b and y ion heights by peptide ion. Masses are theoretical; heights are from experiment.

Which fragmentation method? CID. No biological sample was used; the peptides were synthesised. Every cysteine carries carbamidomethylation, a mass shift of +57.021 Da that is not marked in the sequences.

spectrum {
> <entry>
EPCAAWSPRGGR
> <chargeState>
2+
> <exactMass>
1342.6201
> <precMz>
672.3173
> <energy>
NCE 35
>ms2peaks
- 289.162 (2) = y3
- 479.254 (1) = y9++
- 529.208 (1) = b5
- 542.316 (3) = y5
- 559.270 (6) = y10++
- 607.796 (100) = y11++
- 629.348 (4) = y6
- 715.287 (1) = b6
- 815.427 (3) = y7
- 886.464 (1) = y8
- 1169.516 (2) = b11
}

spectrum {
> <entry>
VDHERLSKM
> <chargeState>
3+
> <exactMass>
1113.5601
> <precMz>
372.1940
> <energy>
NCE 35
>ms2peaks
- 150.058 (9) = y1
- 215.103 (12) = b2
- 317.689 (4) = y5++
- 319.156 (2) = b5++
- 352.162 (3) = b3
- 365.185 (7) = y3
- 382.210 (8) = y6++
- 419.214 (3) = b7++
- 450.740 (100) = y7++
- 478.269 (2) = y4
- 481.204 (2) = b4
- 483.262 (30) = b8++
- 508.253 (54) = y8++
- 837.421 (1) = b7
}

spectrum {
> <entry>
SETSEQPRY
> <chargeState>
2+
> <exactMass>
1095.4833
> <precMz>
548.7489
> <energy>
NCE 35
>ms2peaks
- 182.081 (8) = y1
- 217.082 (26) = b2
- 282.150 (1) = y4++
- 318.130 (14) = b3
- 338.182 (7) = y2
- 346.672 (2) = y5++
- 405.162 (8) = b4
- 435.235 (100) = y3
- 440.712 (42) = y7++
- 458.212 (30) = b8++
- 505.233 (3) = y8++
- 534.204 (18) = b5
- 563.294 (48) = y4
- 662.263 (43) = b6
- 692.336 (18) = y5
- 759.316 (2) = b7
- 779.368 (33) = y6
- 880.416 (74) = y7
- 915.417 (8) = b8
}

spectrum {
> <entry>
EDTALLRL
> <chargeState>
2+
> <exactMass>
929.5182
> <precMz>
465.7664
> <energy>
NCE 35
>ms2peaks
- 132.102 (2) = y1
- 245.077 (13) = b2
- 288.203 (71) = y2
- 343.732 (6) = y6++
- 346.124 (3) = b3
- 400.219 (47) = b7++
- 401.287 (100) = y3
- 417.162 (3) = b4
- 514.371 (44) = y4
- 530.246 (7) = b5
- 585.408 (10) = y5
- 643.330 (4) = b6
- 686.456 (22) = y6
- 799.431 (26) = b7
}

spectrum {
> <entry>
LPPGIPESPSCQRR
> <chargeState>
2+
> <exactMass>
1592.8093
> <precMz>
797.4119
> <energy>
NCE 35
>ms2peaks
- 331.220 (2) = y2
- 365.218 (19) = b4
- 445.717 (8) = y7++
- 459.279 (2) = y3
- 478.302 (26) = b5
- 558.764 (22) = y9++
- 615.306 (3) = y10++
- 619.309 (3) = y4
- 643.817 (11) = y11++
- 692.344 (100) = y12++
- 704.398 (22) = b7
- 706.341 (5) = y5
- 710.356 (9) = b13++
- 740.870 (46) = y13++
- 791.430 (1) = b8
- 890.426 (26) = y7
- 1116.521 (15) = y9
- 1135.545 (2) = b11
- 1229.606 (2) = y10
- 1286.627 (12) = y11
- 1383.680 (6) = y12
- 1419.705 (10) = b13
}

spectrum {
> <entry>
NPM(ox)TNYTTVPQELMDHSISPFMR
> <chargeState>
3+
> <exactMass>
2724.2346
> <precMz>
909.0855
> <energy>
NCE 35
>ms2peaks
- 359.138 (2) = b3
- 460.186 (2) = b4
- 487.747 (6) = y8++
- 545.261 (1) = y9++
- 550.281 (4) = y4
- 574.229 (2) = b5
- 637.313 (7) = y5
- 667.323 (4) = y11++
- 731.844 (2) = y12++
- 737.292 (6) = b6
- 750.397 (4) = y6
- 795.874 (2) = y13++
- 837.429 (9) = y7
- 838.340 (18) = b7
- 844.400 (100) = y14++
- 893.934 (19) = y15++
- 939.388 (2) = b8
- 944.458 (26) = y16++
- 974.488 (4) = y8
- 994.982 (60) = y17++
- 1038.456 (5) = b9
- 1044.972 (1) = b18++
- 1076.514 (40) = y18++
- 1088.488 (1) = b19++
- 1089.515 (3) = y9
- 1133.535 (41) = y19++
- 1184.059 (54) = y20++
- 1210.548 (1) = b21++
- 1220.555 (2) = y10
- 1257.577 (7) = y21++
- 1276.069 (1) = b22++
- 1333.639 (1) = y11
- 1687.793 (5) = y14
}

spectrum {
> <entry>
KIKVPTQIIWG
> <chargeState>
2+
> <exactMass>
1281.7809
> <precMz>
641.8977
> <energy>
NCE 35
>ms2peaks
- 242.186 (4) = b2
- 262.119 (30) = y2
- 370.281 (8) = b3
- 375.203 (7) = y3
- 398.258 (5) = b7++
- 454.800 (13) = b8++
- 469.350 (50) = b4
- 488.287 (6) = y4
- 511.342 (26) = b9++
- 566.402 (4) = b5
- 577.850 (3) = y10++
- 604.382 (82) = b10++
- 616.345 (1) = y5
- 667.450 (4) = b6
- 795.509 (11) = b7
- 814.446 (37) = y7
- 908.593 (32) = b8
- 913.514 (11) = y8
- 1021.677 (100) = b9
- 1041.609 (8) = y9
- 1154.693 (11) = y10
}

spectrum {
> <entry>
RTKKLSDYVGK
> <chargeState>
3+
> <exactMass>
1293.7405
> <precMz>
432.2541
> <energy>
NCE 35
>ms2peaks
- 129.582 (44) = b2++
- 147.113 (22) = y1
- 204.134 (28) = y2
- 258.156 (94) = b2
- 291.150 (6) = y5++
- 303.203 (17) = y3
- 314.219 (89) = b5++
- 357.735 (28) = b6++
- 386.251 (67) = b3
- 391.208 (11) = y7++
- 415.248 (83) = b7++
- 455.256 (28) = y8++
- 466.266 (50) = y4
- 496.780 (44) = b8++
- 514.346 (39) = b4
- 519.303 (11) = y9++
- 546.314 (94) = b9++
- 569.827 (11) = y10++
- 574.825 (100) = b10++
- 581.293 (28) = y5
- 627.430 (6) = b5
- 668.325 (94) = y6
- 781.409 (44) = y7
}

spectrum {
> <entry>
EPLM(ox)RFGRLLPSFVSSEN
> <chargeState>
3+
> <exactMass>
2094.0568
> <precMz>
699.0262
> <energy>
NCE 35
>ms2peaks
- 227.103 (2) = b2
- 262.103 (4) = y2
- 349.135 (4) = y3
- 436.167 (15) = y4
- 535.236 (7) = y5
- 615.345 (28) = b10++
- 643.323 (20) = b5
- 663.871 (2) = b11++
- 682.304 (7) = y6
- 780.921 (13) = b13++
- 830.456 (57) = b14++
- 866.389 (26) = y8
- 873.972 (22) = b15++
- 917.488 (30) = b16++
- 982.009 (100) = b17++
}

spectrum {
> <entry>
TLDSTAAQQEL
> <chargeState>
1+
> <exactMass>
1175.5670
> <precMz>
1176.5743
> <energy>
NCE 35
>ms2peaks
- 517.262 (15) = y4
- 518.246 (4) = b5
- 588.299 (9) = y5
- 589.283 (5) = b6
- 659.336 (7) = y6
- 660.320 (10) = b7
- 760.384 (3) = y7
- 788.378 (32) = b8
- 847.416 (4) = y8
- 916.437 (38) = b9
- 962.443 (13) = y9
- 1045.480 (100) = b10
- 1075.527 (7) = y10
}